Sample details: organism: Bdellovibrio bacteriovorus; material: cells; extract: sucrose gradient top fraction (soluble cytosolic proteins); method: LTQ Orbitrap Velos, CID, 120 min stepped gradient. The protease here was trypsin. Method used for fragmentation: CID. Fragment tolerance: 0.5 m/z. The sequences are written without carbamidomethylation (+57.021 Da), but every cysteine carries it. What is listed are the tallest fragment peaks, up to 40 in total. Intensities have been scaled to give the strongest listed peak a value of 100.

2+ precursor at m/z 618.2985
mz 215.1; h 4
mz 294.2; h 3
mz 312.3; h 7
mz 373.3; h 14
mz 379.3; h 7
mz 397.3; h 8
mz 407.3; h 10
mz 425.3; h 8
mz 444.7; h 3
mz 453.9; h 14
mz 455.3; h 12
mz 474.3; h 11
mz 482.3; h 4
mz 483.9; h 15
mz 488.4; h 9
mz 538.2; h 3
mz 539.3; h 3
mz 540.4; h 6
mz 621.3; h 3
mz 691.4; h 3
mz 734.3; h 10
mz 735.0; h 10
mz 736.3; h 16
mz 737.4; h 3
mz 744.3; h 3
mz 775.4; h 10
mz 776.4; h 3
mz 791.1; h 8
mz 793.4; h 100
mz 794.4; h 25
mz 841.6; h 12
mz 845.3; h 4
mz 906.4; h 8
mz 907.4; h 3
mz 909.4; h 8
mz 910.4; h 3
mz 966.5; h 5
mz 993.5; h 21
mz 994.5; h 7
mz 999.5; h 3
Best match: EISIGDM[Oxidation]TPTR, confident
Modified residues: oxidation on M7; Molecular formula: C50H86N14O20S; Theoretical neutral mass: 1234.5864 Da; Precursor error: -3.2 ppm; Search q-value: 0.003; Taxon: Bdellovibrio bacteriovorus; Measured neutral mass: 1234.582 Da
Identified fragments:
| m/z | ion |
|---|---|
| 215.1 | a2 |
| 312.3 | b3-18 |
| 373.3 | y3 |
| 397.3 | y7(2+) |
| 425.3 | b4-18 |
| 453.9 | y8(2+) |
| 474.3 | y4 |
| 482.3 | b5-18 |
| 488.4 | y9-18(2+) |
| 621.3 | y5 |
| 736.3 | y6 |
| 737.4 | y6+i |
| 744.3 | b7-18 |
| 775.4 | y7-18 |
| 793.4 | y7 |
| 794.4 | y7+i |
| 906.4 | y8 |
| 907.4 | y8+i |
| 993.5 | y9 |
| 994.5 | y9+i |